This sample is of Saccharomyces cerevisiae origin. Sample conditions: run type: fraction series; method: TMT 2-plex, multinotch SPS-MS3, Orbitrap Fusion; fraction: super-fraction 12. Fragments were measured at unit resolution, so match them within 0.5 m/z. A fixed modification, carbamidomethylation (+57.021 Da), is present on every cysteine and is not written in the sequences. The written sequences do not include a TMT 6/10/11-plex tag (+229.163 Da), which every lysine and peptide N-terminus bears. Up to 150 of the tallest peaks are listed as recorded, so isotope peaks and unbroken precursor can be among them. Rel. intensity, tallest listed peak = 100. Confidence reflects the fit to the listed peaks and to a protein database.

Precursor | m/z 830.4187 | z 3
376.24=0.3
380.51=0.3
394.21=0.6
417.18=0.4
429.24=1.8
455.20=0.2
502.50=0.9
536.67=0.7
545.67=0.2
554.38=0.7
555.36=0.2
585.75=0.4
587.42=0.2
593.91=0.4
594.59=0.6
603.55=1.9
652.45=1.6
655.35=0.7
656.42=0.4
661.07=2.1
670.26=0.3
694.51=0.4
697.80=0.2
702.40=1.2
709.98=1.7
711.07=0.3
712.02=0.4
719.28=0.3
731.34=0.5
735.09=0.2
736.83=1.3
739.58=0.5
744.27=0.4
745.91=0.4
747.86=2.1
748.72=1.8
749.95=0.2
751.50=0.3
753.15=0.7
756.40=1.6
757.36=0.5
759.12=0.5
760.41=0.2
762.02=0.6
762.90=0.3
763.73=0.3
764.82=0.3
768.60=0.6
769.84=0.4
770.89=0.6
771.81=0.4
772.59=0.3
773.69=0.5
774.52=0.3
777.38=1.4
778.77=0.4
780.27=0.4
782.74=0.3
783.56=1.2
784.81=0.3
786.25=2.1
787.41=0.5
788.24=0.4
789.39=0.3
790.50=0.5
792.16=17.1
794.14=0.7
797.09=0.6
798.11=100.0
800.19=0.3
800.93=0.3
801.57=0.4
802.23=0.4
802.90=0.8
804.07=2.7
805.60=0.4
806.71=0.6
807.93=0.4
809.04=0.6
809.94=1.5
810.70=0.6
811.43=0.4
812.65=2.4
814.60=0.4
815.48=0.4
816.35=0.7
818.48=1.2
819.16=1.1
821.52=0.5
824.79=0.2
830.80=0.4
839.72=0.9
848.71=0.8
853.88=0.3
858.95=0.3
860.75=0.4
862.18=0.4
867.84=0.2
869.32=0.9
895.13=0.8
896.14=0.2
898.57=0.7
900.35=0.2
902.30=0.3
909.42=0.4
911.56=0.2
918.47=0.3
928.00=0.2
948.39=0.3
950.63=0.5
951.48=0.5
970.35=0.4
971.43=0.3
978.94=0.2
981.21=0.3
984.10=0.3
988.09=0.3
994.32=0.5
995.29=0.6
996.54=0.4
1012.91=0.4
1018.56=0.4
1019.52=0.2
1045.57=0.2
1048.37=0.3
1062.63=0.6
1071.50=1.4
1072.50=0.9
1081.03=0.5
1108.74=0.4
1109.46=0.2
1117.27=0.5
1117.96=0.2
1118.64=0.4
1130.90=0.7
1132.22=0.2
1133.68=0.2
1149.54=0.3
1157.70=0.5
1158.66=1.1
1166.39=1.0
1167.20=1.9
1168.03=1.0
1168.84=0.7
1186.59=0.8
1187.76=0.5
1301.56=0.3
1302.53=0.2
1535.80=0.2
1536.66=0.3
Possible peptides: no confident match